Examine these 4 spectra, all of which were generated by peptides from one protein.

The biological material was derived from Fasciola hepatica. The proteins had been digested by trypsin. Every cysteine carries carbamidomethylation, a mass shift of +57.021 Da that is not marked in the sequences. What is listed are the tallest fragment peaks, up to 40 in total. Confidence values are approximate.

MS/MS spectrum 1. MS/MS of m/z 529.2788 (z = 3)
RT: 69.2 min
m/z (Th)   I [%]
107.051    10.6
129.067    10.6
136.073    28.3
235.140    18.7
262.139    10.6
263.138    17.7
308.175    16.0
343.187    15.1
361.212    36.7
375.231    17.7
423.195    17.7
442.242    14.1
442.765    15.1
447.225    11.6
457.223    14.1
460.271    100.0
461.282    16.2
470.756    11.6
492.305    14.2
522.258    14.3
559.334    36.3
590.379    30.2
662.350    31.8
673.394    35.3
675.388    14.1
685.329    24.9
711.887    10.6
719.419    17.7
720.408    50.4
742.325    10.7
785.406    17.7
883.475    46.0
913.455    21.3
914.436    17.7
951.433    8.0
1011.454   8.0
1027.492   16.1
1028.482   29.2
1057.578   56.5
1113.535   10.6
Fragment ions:
y4 460.271
y8-H2O 883.475
y3 361.212
y5 559.334
y6 673.394
y12++ 662.350
immonium Y 136.073
b6 685.329
b8 913.455
a2 235.140
b2 263.138
y7-NH3 785.406
b9 1027.492
internal GHL 308.175
y8-H2O++ 442.242
b4 457.223
y2 262.139
y13++ 711.887
Ranked matches:
1. YVGHLDVENVVVDK | 99%

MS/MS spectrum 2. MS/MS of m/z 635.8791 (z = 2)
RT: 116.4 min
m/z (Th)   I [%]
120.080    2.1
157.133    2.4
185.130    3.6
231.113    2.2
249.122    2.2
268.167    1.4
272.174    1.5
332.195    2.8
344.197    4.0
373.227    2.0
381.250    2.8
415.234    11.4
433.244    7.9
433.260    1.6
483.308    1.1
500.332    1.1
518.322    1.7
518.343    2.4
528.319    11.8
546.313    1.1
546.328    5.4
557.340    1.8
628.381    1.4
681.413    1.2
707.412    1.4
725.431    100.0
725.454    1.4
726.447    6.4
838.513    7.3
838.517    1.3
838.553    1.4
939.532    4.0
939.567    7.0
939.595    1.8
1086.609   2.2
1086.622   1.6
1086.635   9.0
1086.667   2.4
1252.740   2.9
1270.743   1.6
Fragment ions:
y7 725.431
b5-H2O 528.319
b4-H2O 415.234
y10 1086.635
b4 433.244
y8 838.513
y9 939.567
b5 546.328
b2 185.130
b3 332.195
a2 157.133
internal FT-H2O 231.113
internal FT 249.122
immonium F 120.080
y5 557.340
y2 272.174
y6 628.381
y7-H2O 707.412
Ranked matches:
1. AIFTLPAALTPR | 99%

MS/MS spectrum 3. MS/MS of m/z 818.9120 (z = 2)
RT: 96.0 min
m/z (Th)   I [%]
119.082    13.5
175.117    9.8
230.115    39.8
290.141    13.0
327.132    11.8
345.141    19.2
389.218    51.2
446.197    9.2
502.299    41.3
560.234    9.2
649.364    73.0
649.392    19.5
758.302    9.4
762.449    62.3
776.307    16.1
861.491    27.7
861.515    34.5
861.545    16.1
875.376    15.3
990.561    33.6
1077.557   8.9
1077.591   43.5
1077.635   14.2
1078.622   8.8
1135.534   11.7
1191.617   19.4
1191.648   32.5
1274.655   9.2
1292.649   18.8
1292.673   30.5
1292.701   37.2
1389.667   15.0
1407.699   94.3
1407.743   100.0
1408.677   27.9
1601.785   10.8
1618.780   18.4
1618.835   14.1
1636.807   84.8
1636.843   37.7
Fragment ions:
y12 1407.699
y5 649.364
y6 762.449
y3 389.218
y9 1077.591
y4 502.299
b2 230.115
y7 861.515
y8 990.561
y10 1191.648
y11 1292.673
b3 345.141
b7 776.307
b8 875.376
y2 290.141
b3-H2O 327.132
b10 1135.534
y1 175.117
b7-H2O 758.302
b4 446.197
b5 560.234
y11-H2O 1274.655
Ranked matches:
1. TQDTNSEVIFIVDR | 99%

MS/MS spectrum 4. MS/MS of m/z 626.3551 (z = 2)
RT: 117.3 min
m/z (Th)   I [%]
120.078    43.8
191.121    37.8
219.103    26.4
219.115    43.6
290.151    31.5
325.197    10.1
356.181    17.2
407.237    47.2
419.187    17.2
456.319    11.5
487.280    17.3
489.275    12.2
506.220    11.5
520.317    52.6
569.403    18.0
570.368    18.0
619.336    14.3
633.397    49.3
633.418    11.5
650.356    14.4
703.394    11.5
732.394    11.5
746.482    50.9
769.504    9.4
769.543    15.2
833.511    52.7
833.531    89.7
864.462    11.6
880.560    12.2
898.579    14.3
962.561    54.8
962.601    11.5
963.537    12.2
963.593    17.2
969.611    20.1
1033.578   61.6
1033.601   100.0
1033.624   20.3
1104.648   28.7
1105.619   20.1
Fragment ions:
y9 1033.601
y8 962.561
y7 833.511
y4 520.317
y6 746.482
y5 633.397
y3 407.237
immonium F 120.078
b2 219.115
a2 191.121
b3 290.151
y10 1104.648
y5-CH4SO 569.403
b4 419.187
b5 506.220
y4-CH4SO 456.319
b7 732.394
Ranked matches:
1. FAAESLLLM(ox)LK | 99%

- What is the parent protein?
  VIT domain-containing protein (D915_010177, A0A4E0QVP0).

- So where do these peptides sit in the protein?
  YVGHLDVENVVVDK (134-147), AIFTLPAALTPR (153-164), TQDTNSEVIFIVDR (284-297), FAAESLLLMLK (308-318).

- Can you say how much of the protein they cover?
  covered=51; length=357 residues; coverage=14%